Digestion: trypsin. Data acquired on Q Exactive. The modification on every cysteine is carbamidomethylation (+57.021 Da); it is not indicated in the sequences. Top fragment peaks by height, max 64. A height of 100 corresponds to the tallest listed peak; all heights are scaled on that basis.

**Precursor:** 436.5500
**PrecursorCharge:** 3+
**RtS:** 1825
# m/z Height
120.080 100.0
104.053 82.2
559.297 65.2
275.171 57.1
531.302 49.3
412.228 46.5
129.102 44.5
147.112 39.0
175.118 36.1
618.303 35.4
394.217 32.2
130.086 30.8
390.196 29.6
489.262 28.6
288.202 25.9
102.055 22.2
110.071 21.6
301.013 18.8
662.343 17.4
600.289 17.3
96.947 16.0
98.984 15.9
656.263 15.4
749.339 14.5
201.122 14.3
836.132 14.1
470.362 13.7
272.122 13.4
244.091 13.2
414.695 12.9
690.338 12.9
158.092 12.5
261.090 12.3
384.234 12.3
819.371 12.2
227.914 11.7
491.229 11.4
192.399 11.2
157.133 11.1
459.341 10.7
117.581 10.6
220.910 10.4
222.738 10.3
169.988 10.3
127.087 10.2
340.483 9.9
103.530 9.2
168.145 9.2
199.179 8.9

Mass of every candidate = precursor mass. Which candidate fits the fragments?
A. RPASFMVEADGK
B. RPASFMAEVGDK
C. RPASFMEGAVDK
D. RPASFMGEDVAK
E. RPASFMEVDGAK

Answer: E, RPASFMEVDGAK. The counts of b and y ions that match are 7 for A, 6 for B, 8 for C, 6 for D and 10 for E.

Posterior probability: 0.99
Peak identities: 120.080 F immonium, 104.053 M immonium, 559.297 b5, 275.171 y3, 531.302 a5, 412.228 b4, 129.102 y1-H2O, 147.112 y1, 618.303 y6, 394.217 b4-H2O, 130.086 y1-NH3, 390.196 y4, 489.262 y5, 102.055 E immonium, 662.343 a6, 600.289 y6-H2O, 749.339 y7, 201.122 y2-NH3, 272.122 int. VDG, 244.091 int. DGA, 690.338 b6, 261.090 int. ME, 384.234 a4, 819.371 b7